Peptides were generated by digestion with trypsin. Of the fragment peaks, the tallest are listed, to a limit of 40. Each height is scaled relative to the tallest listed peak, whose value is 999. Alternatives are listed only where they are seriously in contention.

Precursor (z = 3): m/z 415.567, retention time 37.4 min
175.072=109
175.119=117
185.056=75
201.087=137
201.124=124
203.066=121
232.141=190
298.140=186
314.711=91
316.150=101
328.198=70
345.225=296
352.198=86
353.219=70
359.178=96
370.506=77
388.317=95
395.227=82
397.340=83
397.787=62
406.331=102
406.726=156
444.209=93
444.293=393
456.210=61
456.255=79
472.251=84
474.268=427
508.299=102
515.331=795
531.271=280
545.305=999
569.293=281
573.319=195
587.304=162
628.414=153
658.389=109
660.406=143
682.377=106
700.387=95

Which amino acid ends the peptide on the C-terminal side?
R = arginine.

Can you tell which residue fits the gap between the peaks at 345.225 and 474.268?
The gap is 129.043, which matches glutamate (E), residue mass 129.043.

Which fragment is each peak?
175.119 y1; 201.087 int. AE; 232.141 y2; 328.198 y3-NH3; 345.225 y3; 456.210 b4-H2O; 456.255 y4-H2O; 474.268 y4; 545.305 y5; 569.293 b5-H2O; 587.304 b5; 658.389 y6; 682.377 b6-H2O; 700.387 b6

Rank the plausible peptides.
1. EKSELLAELGR (0.99)

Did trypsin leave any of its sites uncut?
Yes; the enzyme missed 1, after K2.

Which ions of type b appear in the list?
b5 and b6.